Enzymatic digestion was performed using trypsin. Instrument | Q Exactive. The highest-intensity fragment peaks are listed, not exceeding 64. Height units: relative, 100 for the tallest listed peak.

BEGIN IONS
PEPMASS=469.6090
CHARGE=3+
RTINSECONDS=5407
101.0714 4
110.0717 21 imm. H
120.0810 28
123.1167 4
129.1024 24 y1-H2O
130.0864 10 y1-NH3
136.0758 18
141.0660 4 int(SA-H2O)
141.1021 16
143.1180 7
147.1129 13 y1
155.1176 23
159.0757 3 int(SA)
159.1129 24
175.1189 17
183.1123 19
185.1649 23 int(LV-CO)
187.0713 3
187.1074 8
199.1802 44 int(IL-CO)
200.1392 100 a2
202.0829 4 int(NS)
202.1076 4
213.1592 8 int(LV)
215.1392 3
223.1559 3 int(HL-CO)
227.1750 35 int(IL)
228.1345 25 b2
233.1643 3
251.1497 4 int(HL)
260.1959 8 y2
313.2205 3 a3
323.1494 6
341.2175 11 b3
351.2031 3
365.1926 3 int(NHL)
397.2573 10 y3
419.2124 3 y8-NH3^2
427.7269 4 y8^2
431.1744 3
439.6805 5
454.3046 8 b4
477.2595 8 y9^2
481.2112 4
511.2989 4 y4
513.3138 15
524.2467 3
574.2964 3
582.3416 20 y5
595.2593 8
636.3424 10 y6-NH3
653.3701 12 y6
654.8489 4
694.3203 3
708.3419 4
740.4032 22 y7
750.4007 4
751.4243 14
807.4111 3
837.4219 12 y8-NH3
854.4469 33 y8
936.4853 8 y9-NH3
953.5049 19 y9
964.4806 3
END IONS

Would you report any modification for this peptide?
No, nothing to report.

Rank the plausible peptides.
NILLVNSAANHLK
Probability: 0.99
Alternatives: -

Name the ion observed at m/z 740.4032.
m/z 740.4032 = y7; the last 7 residues (SAANHLK), charge 1+.